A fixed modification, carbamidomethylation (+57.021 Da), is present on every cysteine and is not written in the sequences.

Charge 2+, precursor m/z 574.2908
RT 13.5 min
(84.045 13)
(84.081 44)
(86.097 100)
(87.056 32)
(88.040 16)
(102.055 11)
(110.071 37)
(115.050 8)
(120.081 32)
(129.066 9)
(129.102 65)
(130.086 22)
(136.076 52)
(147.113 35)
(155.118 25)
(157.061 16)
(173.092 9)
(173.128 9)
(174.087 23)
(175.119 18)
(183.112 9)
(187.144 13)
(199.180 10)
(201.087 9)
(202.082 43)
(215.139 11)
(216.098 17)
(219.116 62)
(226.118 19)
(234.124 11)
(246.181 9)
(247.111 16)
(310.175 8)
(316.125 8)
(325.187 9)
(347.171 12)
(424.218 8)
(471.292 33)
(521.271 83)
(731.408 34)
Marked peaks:
147.113	y1
310.175	y2
424.218	y4
521.271	y5
731.408	y7
202.082	b2
316.125	b3
129.102	y1-H2O
130.086	y1-NH3
87.056	a1
174.087	a2
115.050	internal GG
216.098	internal NT
325.187	internal LPGG
84.081	imm. K-NH3
86.097	imm. L/I
136.076	imm. Y
Interpretation: NSNTPLPGGYK (confidence 50%); alternatively NSNTPIPGGYK (confidence 50%)

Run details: The proteins were cleaved with trypsin. Data were collected with HCD fragmentation on Q Exactive.